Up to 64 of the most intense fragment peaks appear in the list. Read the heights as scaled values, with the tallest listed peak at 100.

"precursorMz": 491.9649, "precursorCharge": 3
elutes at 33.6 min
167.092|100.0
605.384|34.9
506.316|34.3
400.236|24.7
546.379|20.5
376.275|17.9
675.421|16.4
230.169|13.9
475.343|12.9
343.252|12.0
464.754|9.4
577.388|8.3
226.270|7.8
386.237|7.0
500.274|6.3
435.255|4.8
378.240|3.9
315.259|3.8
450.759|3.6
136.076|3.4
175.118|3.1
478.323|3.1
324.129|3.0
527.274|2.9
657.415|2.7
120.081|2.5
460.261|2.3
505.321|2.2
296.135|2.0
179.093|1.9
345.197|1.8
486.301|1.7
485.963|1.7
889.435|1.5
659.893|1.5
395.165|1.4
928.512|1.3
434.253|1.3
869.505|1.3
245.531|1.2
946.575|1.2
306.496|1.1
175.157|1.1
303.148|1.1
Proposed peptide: (tmt)-LYVH(cam)EAVK(tmt) (fairly confident)
Modified residues: a TMT 6/10/11-plex tag on the N-terminus, carbamidomethylation on H4 and a TMT 6/10/11-plex tag on K8; Chemical formula: C63[13C]8H114N14[15N]2O17; Error: -1.9 ppm; Intensity explained: 62%; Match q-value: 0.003; Protein: Plectin (PLEC, Q15149); Protein positions: 3544-3551; Taxon: Homo sapiens; Order not fixed by the main ion series: none
Peak identities: {"y1": 376.28, "y2": 475.34, "y3": 546.38, "y4": 675.42, "y5": 869.51, "y5^2": 435.26, "b1": 343.25, "b2": 506.32, "b3": 605.38, "b4^2": 400.24, "b5": 928.51, "b5^2": 464.75, "b6^2": 500.27, "y4-H2O": 657.42, "a1": 315.26, "a2": 478.32, "a3": 577.39, "precursor-H2O^3": 485.96, "H(cam)E-CO internal": 296.14, "H(cam)E internal": 324.13, "H(cam)EA internal": 395.17, "immonium Y": 136.08, "intact tag": 230.17, "precursor-H2O^3 iso1": 486.30}

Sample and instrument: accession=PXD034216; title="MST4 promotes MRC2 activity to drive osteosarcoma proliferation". The sample was obtained from Homo sapiens. Peptides were generated by digestion with trypsin. The instrument in this experiment was Orbitrap Fusion; ions were fragmented by HCD.